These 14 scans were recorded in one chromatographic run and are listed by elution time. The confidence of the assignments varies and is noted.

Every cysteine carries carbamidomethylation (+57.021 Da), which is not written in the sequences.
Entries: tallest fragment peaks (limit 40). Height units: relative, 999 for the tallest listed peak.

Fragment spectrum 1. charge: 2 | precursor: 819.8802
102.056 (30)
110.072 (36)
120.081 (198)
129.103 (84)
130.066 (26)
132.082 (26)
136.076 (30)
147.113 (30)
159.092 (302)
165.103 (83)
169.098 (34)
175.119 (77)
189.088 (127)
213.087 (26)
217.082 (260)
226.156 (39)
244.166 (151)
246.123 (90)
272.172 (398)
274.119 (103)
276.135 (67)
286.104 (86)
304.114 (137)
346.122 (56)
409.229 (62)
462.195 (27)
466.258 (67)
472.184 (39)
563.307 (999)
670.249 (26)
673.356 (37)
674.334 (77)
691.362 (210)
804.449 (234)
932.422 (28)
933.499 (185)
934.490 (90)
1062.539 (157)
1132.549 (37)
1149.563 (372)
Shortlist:
#1 SESWSEELQPGHPR: 99%
Modified residues: none | Order not shown by the fragments: S1-E2
Annotation:
102.056 (30) <imm(E)>
110.072 (36) <imm(H)>
120.081 (198) <?>
129.103 (84) <?>
130.066 (26) <?>
132.082 (26) <?>
136.076 (30) <?>
147.113 (30) <?>
159.092 (302) <imm(W)>
165.103 (83) <?>
169.098 (34) <?>
175.119 (77) <y(1)>
189.088 (127) <a(2)>
213.087 (26) <?>
217.082 (260) <b(2)>
226.156 (39) <?>
244.166 (151) <?>
246.123 (90) <internal SW-CO>
272.172 (398) <y(2)>
274.119 (103) <internal SW>
276.135 (67) <?>
286.104 (86) <b(3)-H2O>
304.114 (137) <b(3)>
346.122 (56) <internal SEE>
409.229 (62) <y(3)>
462.195 (27) <?>
466.258 (67) <y(4)>
472.184 (39) <b(4)-H2O>
563.307 (999) <y(5)>
670.249 (26) <?>
673.356 (37) <?>
674.334 (77) <y(6)-NH3>
691.362 (210) <y(6)>
804.449 (234) <y(7)>
932.422 (28) <?>
933.499 (185) <y(8)>
934.490 (90) <?>
1062.539 (157) <y(9)>
1132.549 (37) <y(10)-NH3>
1149.563 (372) <y(10)>

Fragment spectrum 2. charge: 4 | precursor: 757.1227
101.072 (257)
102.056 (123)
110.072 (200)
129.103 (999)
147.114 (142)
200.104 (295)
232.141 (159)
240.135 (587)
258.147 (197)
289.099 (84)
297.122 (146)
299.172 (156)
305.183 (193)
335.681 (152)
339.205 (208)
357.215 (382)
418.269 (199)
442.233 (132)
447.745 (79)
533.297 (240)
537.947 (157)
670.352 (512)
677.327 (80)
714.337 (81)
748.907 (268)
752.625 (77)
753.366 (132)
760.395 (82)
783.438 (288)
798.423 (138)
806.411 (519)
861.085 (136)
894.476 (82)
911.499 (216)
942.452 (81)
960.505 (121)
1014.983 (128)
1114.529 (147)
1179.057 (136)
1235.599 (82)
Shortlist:
#1 EKVAQLEAQCQEPCKDTVQIHDITGK: 99%
Modified residues: only the fixed ones | Order not shown by the fragments: E1-K2, A4-Q5, A8-Q9, C10-E12, P13-V18, T24-G25
Annotation:
101.072 (257) <imm(Q)>
102.056 (123) <a(1)>
110.072 (200) <imm(H)>
129.103 (999) <y(1)-H2O>
147.114 (142) <y(1)>
200.104 (295) <internal AQ>
232.141 (159) <?>
240.135 (587) <b(2)-H2O>
258.147 (197) <b(2)>
289.099 (84) <internal QC>
297.122 (146) <?>
299.172 (156) <internal VAQ>
305.183 (193) <y(3)>
335.681 (152) <y(6) 2+>
339.205 (208) <b(3)-H2O>
357.215 (382) <b(3)>
418.269 (199) <y(4)>
442.233 (132) <internal AQLE>
447.745 (79) <y(8)-NH3 2+>
533.297 (240) <y(5)>
537.947 (157) <y(14) 3+>
670.352 (512) <y(6)>
677.327 (80) <?>
714.337 (81) <?>
748.907 (268) <?>
752.625 (77) <parent-H2O 4+>
753.366 (132) <?>
760.395 (82) <?>
783.438 (288) <y(7)>
798.423 (138) <?>
806.411 (519) <y(14) 2+>
861.085 (136) <?>
894.476 (82) <y(8)-NH3>
911.499 (216) <y(8)>
942.452 (81) <?>
960.505 (121) <?>
1014.983 (128) <y(17) 2+>
1114.529 (147) <y(19) 2+>
1179.057 (136) <y(20) 2+>
1235.599 (82) <y(21) 2+>

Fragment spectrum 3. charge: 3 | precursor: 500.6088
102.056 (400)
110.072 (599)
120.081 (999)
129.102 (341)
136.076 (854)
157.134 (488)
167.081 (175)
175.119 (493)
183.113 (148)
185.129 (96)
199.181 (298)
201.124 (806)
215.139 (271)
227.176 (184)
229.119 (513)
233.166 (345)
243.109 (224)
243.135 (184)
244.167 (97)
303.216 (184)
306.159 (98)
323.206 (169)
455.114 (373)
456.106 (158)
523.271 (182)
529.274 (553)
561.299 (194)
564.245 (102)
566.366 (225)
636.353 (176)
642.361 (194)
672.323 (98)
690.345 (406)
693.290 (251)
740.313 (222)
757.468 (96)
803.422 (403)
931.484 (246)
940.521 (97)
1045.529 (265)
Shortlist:
#1 VELLNQLEEEKR: 99%
Modified residues: none | Order not shown by the fragments: V1-E2
Annotation:
102.056 (400) <imm(E)>
110.072 (599) <?>
120.081 (999) <?>
129.102 (341) <?>
136.076 (854) <?>
157.134 (488) <?>
167.081 (175) <?>
175.119 (493) <y(1)>
183.113 (148) <?>
185.129 (96) <?>
199.181 (298) <?>
201.124 (806) <a(2)>
215.139 (271) <?>
227.176 (184) <?>
229.119 (513) <b(2)>
233.166 (345) <?>
243.109 (224) <?>
243.135 (184) <?>
244.167 (97) <?>
303.216 (184) <y(2)>
306.159 (98) <?>
323.206 (169) <?>
455.114 (373) <?>
456.106 (158) <?>
523.271 (182) <y(8) 2+>
529.274 (553) <?>
561.299 (194) <y(4)>
564.245 (102) <?>
566.366 (225) <?>
636.353 (176) <y(10) 2+>
642.361 (194) <?>
672.323 (98) <y(5)-H2O>
690.345 (406) <y(5)>
693.290 (251) <?>
740.313 (222) <?>
757.468 (96) <?>
803.422 (403) <y(6)>
931.484 (246) <y(7)>
940.521 (97) <?>
1045.529 (265) <y(8)>

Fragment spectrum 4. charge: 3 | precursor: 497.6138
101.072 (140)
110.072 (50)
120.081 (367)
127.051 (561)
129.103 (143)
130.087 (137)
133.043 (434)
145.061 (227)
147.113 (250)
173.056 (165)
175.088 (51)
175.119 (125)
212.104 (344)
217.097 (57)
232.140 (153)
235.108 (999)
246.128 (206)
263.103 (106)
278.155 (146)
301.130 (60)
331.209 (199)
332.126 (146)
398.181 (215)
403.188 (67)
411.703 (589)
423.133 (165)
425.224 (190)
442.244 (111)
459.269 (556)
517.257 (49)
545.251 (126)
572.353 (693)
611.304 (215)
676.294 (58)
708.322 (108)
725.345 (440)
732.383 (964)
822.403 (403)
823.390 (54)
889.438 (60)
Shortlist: unassigned

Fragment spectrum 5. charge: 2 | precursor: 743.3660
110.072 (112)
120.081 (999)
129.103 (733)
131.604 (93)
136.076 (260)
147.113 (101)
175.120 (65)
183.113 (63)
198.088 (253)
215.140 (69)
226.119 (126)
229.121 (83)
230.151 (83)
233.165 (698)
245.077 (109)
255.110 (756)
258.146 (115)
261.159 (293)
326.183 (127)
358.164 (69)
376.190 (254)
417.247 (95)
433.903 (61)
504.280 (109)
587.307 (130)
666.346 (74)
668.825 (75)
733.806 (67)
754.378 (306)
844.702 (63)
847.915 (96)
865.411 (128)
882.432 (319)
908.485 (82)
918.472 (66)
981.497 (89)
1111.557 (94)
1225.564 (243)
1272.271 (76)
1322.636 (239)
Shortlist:
#1 FLDEVQSYSGVNK: 99%
Modified residues: none | Order not shown by the fragments: F1-L2, S7-Y8, G10-V11
Annotation:
110.072 (112) <?>
120.081 (999) <imm(F)>
129.103 (733) <y(1)-H2O>
131.604 (93) <?>
136.076 (260) <imm(Y)>
147.113 (101) <y(1)>
175.120 (65) <?>
183.113 (63) <?>
198.088 (253) <?>
215.140 (69) <?>
226.119 (126) <?>
229.121 (83) <?>
230.151 (83) <?>
233.165 (698) <a(2)>
245.077 (109) <internal DE>
255.110 (756) <?>
258.146 (115) <?>
261.159 (293) <b(2)>
326.183 (127) <?>
358.164 (69) <internal LDE>
376.190 (254) <b(3)>
417.247 (95) <y(4)>
433.903 (61) <?>
504.280 (109) <y(5)>
587.307 (130) <?>
666.346 (74) <?>
668.825 (75) <?>
733.806 (67) <?>
754.378 (306) <y(7)>
844.702 (63) <?>
847.915 (96) <?>
865.411 (128) <y(8)-NH3>
882.432 (319) <y(8)>
908.485 (82) <?>
918.472 (66) <?>
981.497 (89) <y(9)>
1111.557 (94) <?>
1225.564 (243) <b(11)>
1272.271 (76) <?>
1322.636 (239) <?>

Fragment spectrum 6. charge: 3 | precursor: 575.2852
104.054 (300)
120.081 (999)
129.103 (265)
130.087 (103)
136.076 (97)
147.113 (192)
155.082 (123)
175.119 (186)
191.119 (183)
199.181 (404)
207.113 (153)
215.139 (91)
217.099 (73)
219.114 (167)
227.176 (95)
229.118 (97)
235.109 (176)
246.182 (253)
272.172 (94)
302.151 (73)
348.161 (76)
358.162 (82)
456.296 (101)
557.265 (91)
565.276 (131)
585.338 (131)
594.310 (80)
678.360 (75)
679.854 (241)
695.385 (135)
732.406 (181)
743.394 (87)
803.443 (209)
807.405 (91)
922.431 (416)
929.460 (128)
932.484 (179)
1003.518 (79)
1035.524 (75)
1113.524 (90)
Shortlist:
#1 FSMPGFKGEGPEVDVK: 90%
Modified residues: none | Order not shown by the fragments: F1-S2, P4-K7, G8-E9, G10-D14
Annotation:
104.054 (300) <imm(M)>
120.081 (999) <imm(F)>
129.103 (265) <y(1)-H2O>
130.087 (103) <y(1)-NH3>
136.076 (97) <?>
147.113 (192) <y(1)>
155.082 (123) <internal PG>
175.119 (186) <?>
191.119 (183) <?>
199.181 (404) <?>
207.113 (153) <a(2)>
215.139 (91) <?>
217.099 (73) <b(2)-H2O>
219.114 (167) <?>
227.176 (95) <?>
229.118 (97) <internal EV>
235.109 (176) <b(2)>
246.182 (253) <y(2)>
272.172 (94) <?>
302.151 (73) <internal PGF>
348.161 (76) <?>
358.162 (82) <?>
456.296 (101) <?>
557.265 (91) <?>
565.276 (131) <?>
585.338 (131) <?>
594.310 (80) <?>
678.360 (75) <?>
679.854 (241) <y(13) 2+>
695.385 (135) <?>
732.406 (181) <?>
743.394 (87) <y(7)>
803.443 (209) <?>
807.405 (91) <?>
922.431 (416) <?>
929.460 (128) <y(9)>
932.484 (179) <?>
1003.518 (79) <?>
1035.524 (75) <?>
1113.524 (90) <?>

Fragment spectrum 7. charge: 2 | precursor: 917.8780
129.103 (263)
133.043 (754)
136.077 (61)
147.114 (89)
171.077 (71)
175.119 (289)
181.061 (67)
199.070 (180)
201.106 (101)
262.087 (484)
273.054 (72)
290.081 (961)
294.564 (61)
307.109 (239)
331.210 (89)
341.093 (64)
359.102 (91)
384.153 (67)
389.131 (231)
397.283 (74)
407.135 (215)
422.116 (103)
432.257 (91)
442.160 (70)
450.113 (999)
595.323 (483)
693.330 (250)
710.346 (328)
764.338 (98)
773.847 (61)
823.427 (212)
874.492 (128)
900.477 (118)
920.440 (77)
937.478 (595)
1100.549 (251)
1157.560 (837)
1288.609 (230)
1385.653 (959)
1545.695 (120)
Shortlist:
#1 CECPMGYNLDYTGVR: 99%
Modified residues: only the fixed ones | Order not shown by the fragments: C1-E2, G13-V14
Annotation:
129.103 (263) <?>
133.043 (754) <a(1)>
136.077 (61) <imm(Y)>
147.114 (89) <?>
171.077 (71) <?>
175.119 (289) <y(1)>
181.061 (67) <?>
199.070 (180) <?>
201.106 (101) <?>
262.087 (484) <a(2)>
273.054 (72) <?>
290.081 (961) <b(2)>
294.564 (61) <?>
307.109 (239) <?>
331.210 (89) <y(3)>
341.093 (64) <?>
359.102 (91) <?>
384.153 (67) <?>
389.131 (231) <internal CPM>
397.283 (74) <?>
407.135 (215) <?>
422.116 (103) <a(3)>
432.257 (91) <y(4)>
442.160 (70) <?>
450.113 (999) <b(3)>
595.323 (483) <y(5)>
693.330 (250) <y(12) 2+>
710.346 (328) <y(6)>
764.338 (98) <y(13)-H2O 2+>
773.847 (61) <?>
823.427 (212) <y(7)>
874.492 (128) <?>
900.477 (118) <?>
920.440 (77) <y(8)-NH3>
937.478 (595) <y(8)>
1100.549 (251) <y(9)>
1157.560 (837) <y(10)>
1288.609 (230) <y(11)>
1385.653 (959) <y(12)>
1545.695 (120) <y(13)>

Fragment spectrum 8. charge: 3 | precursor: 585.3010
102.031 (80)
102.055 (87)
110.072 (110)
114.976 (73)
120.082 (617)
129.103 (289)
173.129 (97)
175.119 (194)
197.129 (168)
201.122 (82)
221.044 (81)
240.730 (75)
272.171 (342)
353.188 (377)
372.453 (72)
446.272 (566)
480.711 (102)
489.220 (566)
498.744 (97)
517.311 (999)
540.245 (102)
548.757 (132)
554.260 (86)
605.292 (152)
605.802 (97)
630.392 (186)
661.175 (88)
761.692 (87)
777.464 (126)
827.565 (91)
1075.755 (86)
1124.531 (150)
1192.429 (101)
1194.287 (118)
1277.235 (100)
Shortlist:
#1 (-17.03)-QLQKDHEDFLASLAR: 90%
Modified residues: cyclisation to pyroglutamate on the N-terminus | Order not shown by the fragments: Q1-Q3, K4-D8, S12-A14
Annotation:
102.031 (80) <?>
102.055 (87) <imm(E)>
110.072 (110) <imm(H)>
114.976 (73) <?>
120.082 (617) <imm(F)>
129.103 (289) <?>
173.129 (97) <internal SL-CO>
175.119 (194) <y(1)>
197.129 (168) <a(2)>
201.122 (82) <internal SL>
221.044 (81) <?>
240.730 (75) <?>
272.171 (342) <?>
353.188 (377) <b(3)>
372.453 (72) <?>
446.272 (566) <y(4)>
480.711 (102) <b(8)-NH3 2+>
489.220 (566) <b(8) 2+>
498.744 (97) <?>
517.311 (999) <y(5)>
540.245 (102) <?>
548.757 (132) <?>
554.260 (86) <?>
605.292 (152) <?>
605.802 (97) <?>
630.392 (186) <y(6)>
661.175 (88) <?>
761.692 (87) <?>
777.464 (126) <y(7)>
827.565 (91) <?>
1075.755 (86) <?>
1124.531 (150) <?>
1192.429 (101) <?>
1194.287 (118) <?>
1277.235 (100) <?>

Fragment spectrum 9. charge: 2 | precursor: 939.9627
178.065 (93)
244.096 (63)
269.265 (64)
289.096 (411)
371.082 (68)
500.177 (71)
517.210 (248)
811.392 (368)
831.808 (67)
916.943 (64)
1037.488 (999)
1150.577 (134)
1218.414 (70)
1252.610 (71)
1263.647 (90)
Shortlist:
#1 CQLDVLLPEPNCPAPR: 90%
Modified residues: only the fixed ones | Order not shown by the fragments: C1-Q2, L3-D4, P8-E9, P10-R16
Annotation:
178.065 (93) <?>
244.096 (63) <?>
269.265 (64) <?>
289.096 (411) <b(2)>
371.082 (68) <?>
500.177 (71) <b(4)-NH3>
517.210 (248) <b(4)>
811.392 (368) <y(7)>
831.808 (67) <?>
916.943 (64) <?>
1037.488 (999) <y(9)>
1150.577 (134) <y(10)>
1218.414 (70) <?>
1252.610 (71) <?>
1263.647 (90) <y(11)>

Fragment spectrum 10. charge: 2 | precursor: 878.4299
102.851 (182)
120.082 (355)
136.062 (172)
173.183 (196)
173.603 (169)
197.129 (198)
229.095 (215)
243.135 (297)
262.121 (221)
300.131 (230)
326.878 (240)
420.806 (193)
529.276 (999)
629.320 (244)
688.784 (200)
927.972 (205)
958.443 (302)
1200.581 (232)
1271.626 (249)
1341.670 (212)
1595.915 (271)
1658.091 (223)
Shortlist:
#1 ELELAELDQWPQER: 90%
Modified residues: none | Order not shown by the fragments: E1-L2, E3-L4, E6-L7, D8-W10, P11-R14
Annotation:
102.851 (182) <?>
120.082 (355) <?>
136.062 (172) <?>
173.183 (196) <?>
173.603 (169) <?>
197.129 (198) <?>
229.095 (215) <?>
243.135 (297) <b(2)>
262.121 (221) <?>
300.131 (230) <?>
326.878 (240) <?>
420.806 (193) <?>
529.276 (999) <y(4)>
629.320 (244) <?>
688.784 (200) <?>
927.972 (205) <?>
958.443 (302) <y(7)>
1200.581 (232) <y(9)>
1271.626 (249) <y(10)>
1341.670 (212) <?>
1595.915 (271) <?>
1658.091 (223) <?>

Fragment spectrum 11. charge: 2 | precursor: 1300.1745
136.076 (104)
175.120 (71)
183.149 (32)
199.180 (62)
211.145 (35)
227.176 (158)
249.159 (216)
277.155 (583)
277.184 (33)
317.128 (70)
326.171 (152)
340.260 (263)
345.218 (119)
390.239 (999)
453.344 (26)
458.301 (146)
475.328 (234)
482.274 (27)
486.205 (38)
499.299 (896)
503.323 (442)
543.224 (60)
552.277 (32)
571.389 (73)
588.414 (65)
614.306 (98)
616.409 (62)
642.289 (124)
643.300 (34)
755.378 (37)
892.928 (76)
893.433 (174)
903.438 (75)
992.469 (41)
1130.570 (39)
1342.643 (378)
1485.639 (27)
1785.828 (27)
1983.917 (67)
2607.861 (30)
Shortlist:
#1 LYILLPLDCGVPDNLSMADPNIR: 90%
Modified residues: only the fixed ones | Order not shown by the fragments: L1-Y2, P6-V11, P12-D13, N14-L15, S16-D19, P20-I22
Annotation:
136.076 (104) <imm(Y)>
175.120 (71) <y(1)>
183.149 (32) <internal LP-CO>
199.180 (62) <internal IL-CO>
211.145 (35) <internal LP>
227.176 (158) <internal IL>
249.159 (216) <a(2)>
277.155 (583) <b(2)>
277.184 (33) <?>
317.128 (70) <internal CGV>
326.171 (152) <internal PLD>
340.260 (263) <internal ILL>
345.218 (119) <?>
390.239 (999) <b(3)>
453.344 (26) <?>
458.301 (146) <?>
475.328 (234) <a(4)>
482.274 (27) <y(4)-NH3>
486.205 (38) <internal PLDC>
499.299 (896) <y(4)>
503.323 (442) <b(4)>
543.224 (60) <internal PLDCG>
552.277 (32) <?>
571.389 (73) <?>
588.414 (65) <a(5)>
614.306 (98) <?>
616.409 (62) <b(5)>
642.289 (124) <internal PLDCGV>
643.300 (34) <?>
755.378 (37) <?>
892.928 (76) <?>
893.433 (174) <?>
903.438 (75) <y(8)>
992.469 (41) <y(18) 2+>
1130.570 (39) <y(10)>
1342.643 (378) <y(12)>
1485.639 (27) <?>
1785.828 (27) <?>
1983.917 (67) <y(18)>
2607.861 (30) <?>

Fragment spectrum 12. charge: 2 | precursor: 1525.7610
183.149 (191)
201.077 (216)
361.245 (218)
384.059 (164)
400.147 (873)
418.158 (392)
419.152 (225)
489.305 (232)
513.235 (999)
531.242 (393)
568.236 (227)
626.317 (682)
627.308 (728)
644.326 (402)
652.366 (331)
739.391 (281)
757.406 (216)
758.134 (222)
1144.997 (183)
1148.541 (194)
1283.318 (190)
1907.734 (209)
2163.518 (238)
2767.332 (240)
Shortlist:
#1 DSNTILLPSNPGDVTSMVAQAMGVYGALTK: 60%
Annotation:
183.149 (191) <?>
201.077 (216) <?>
361.245 (218) <y(3)>
384.059 (164) <?>
400.147 (873) <b(4)-H2O>
418.158 (392) <b(4)>
419.152 (225) <?>
489.305 (232) <y(5)>
513.235 (999) <b(5)-H2O>
531.242 (393) <b(5)>
568.236 (227) <internal PSNPGD>
626.317 (682) <b(6)-H2O>
627.308 (728) <?>
644.326 (402) <b(6)>
652.366 (331) <y(6)>
739.391 (281) <?>
757.406 (216) <b(7)>
758.134 (222) <?>
1144.997 (183) <?>
1148.541 (194) <?>
1283.318 (190) <?>
1907.734 (209) <?>
2163.518 (238) <?>
2767.332 (240) <?>

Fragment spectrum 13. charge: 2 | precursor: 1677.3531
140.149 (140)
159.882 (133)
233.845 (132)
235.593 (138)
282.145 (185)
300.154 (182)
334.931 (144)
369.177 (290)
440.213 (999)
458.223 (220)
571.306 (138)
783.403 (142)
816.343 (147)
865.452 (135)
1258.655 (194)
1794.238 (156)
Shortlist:
#1 (+42.01)-ASVSALTEELDSITSELHAVEIQIQELTER: 60%
Annotation:
140.149 (140) <?>
159.882 (133) <?>
233.845 (132) <?>
235.593 (138) <?>
282.145 (185) <b(3)-H2O>
300.154 (182) <b(3)>
334.931 (144) <?>
369.177 (290) <b(4)-H2O>
440.213 (999) <b(5)-H2O>
458.223 (220) <b(5)>
571.306 (138) <b(6)>
783.403 (142) <b(8)-H2O>
816.343 (147) <?>
865.452 (135) <?>
1258.655 (194) <y(10)>
1794.238 (156) <?>

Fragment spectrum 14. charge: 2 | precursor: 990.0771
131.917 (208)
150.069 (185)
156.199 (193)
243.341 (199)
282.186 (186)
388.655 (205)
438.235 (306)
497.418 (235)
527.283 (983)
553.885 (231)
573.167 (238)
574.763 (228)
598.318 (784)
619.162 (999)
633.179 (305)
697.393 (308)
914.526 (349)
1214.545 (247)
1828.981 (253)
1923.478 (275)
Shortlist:
#1 (+42.01)-AVATAAAVLAALGGALWLAAR: 60%
Annotation:
131.917 (208) <?>
150.069 (185) <?>
156.199 (193) <?>
243.341 (199) <?>
282.186 (186) <?>
388.655 (205) <?>
438.235 (306) <b(5)-H2O>
497.418 (235) <?>
527.283 (983) <b(6)>
553.885 (231) <?>
573.167 (238) <?>
574.763 (228) <?>
598.318 (784) <b(7)>
619.162 (999) <?>
633.179 (305) <?>
697.393 (308) <b(8)>
914.526 (349) <y(9)>
1214.545 (247) <?>
1828.981 (253) <?>
1923.478 (275) <?>

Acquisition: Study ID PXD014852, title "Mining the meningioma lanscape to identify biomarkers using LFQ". The sample comes from Homo sapiens. Sample conditions: material: brain tumor tissue; clinical group: meningioma. Digestion of the proteins employed trypsin. The mass spectrometer used was Q Exactive, with HCD as the fragmentation method.